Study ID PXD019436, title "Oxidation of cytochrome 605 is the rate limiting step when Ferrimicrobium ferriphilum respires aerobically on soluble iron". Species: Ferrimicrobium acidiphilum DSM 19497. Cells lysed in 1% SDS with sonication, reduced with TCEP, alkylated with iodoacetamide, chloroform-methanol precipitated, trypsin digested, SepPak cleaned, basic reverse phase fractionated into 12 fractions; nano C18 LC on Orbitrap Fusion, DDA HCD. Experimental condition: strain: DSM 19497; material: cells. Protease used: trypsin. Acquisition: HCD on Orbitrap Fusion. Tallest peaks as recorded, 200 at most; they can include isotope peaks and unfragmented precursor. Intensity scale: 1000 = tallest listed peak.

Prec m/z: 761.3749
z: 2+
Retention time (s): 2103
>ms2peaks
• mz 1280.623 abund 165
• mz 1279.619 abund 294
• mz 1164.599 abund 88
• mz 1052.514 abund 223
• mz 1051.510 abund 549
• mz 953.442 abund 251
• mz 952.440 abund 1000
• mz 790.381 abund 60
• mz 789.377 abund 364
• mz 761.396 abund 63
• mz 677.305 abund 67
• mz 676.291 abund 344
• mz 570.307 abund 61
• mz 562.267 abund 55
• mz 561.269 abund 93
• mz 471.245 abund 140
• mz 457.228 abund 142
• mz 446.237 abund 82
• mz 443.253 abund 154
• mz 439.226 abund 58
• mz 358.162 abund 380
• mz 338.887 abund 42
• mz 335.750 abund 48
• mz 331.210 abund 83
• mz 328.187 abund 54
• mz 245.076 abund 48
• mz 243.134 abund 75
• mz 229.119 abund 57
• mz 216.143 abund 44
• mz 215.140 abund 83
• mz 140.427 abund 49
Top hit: IEDIVYLDDDGVR, probability 99%
PTMs: none | Formula: C66H104N16O25 | Calculated monoisotopic mass: 1520.7359 Da | Precursor mass error: -0.4 ppm | Backbone bonds with an ion: 9 of 12 | Protein match: Putative peptidase (FEAC_01050, A0A0D8FXW7) | Position in protein: 350-362 | Organism: Ferrimicrobium acidiphilum
Ions assigned:
ion	m/z
y8	952.44
y9	1051.51
b3	358.16
y7	789.38
y6	676.29
y11	1279.62
y8 13C	953.44
y9 13C	1052.51
y11 13C	1280.62
a4	443.25
internal EDIV	457.23
b4	471.25
y5	561.27
y10	1164.60
a2	215.14
y3	331.21
y4	446.24
b2	243.13
y7 13C	790.38
internal DI	229.12
y5 13C	562.27
internal DIV	328.19
internal ED	245.08